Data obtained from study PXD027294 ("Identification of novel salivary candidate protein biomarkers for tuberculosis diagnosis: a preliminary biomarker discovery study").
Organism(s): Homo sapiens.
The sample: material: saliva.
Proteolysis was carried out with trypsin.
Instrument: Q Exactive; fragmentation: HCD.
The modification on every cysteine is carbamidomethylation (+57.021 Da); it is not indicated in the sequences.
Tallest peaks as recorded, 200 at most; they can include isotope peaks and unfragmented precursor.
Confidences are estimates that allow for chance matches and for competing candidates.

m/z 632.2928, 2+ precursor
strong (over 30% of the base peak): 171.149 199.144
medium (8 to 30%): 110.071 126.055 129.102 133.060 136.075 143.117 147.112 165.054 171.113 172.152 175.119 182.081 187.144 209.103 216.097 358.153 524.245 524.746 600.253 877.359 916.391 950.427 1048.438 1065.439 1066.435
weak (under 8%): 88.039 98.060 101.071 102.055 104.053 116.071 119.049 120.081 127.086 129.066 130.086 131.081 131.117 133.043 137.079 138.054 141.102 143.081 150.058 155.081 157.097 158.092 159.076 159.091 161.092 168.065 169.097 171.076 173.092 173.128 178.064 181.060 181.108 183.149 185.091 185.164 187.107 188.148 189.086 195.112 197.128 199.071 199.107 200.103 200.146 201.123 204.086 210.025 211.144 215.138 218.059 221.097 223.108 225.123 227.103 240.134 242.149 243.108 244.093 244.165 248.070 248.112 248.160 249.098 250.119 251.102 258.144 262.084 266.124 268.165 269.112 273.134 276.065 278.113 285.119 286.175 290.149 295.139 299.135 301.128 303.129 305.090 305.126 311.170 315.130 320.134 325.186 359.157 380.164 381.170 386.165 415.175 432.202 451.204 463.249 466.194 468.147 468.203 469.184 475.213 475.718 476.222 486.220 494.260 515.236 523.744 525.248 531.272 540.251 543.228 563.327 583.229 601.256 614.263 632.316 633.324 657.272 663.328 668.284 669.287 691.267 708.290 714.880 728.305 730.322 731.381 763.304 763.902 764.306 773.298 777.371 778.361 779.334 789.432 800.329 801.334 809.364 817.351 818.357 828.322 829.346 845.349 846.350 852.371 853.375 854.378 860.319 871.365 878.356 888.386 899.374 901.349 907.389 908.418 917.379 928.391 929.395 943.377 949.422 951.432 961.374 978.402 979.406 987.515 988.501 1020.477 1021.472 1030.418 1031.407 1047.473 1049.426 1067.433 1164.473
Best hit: VVSTNYNQHAM, very strong, 99%
Monoisotopic mass: 1262.5714 Da
Precursor mass error: -0.3 ppm
Explained intensity: 32%
Backbone bonds with an ion: 7 of 10
Source protein: Neutrophil gelatinase-associated lipocalin (LCN2, P80188)
Location: 130-140
Measured neutral mass: 1262.571 Da
Termini: one end was not made by the enzyme
Stretches of unproven order: N5-Y6, N7-Q8
Peak assignments:
| m/z | ion |
|---|---|
| 150.058 | y1 +M |
| 221.097 | y2 +A |
| 358.153 | y3 +H |
| 600.253 | y5 +NQ |
| 877.359 | y7 +NY |
| 978.402 | y8 +T |
| 1065.439 | y9 +S |
| 199.144 | b2 +VV |
| 286.175 | b3 +S |
| 468.203 | y4-H2O |
| 469.184 | y4-NH3 |
| 583.229 | y5-NH3 |
| 961.374 | y8-NH3 |
| 268.165 | b3-H2O |
| 171.149 | a2 |
| 285.119 | int STN-H2O |
| 303.129 | int STN |
| 380.164 | int NQH |
| 451.204 | int NQHA |
| 466.194 | int STNY |
| 543.228 | int YNQH |
| 101.071 | imm Q |
| 104.053 | imm M |
| 110.071 | imm H |
| 136.075 | imm Y |
| 137.079 | imm Y isotope |
| 172.152 | a2 isotope |
| 200.146 | b2 isotope |
| 359.157 | y3 isotope |
| 381.170 | int NQH isotope |
| 601.256 | y5 isotope |
| 878.356 | y7 isotope |
| 979.406 | y8 isotope |
| 1066.435 | y9 isotope |
| 1067.433 | y9 2nd isotope |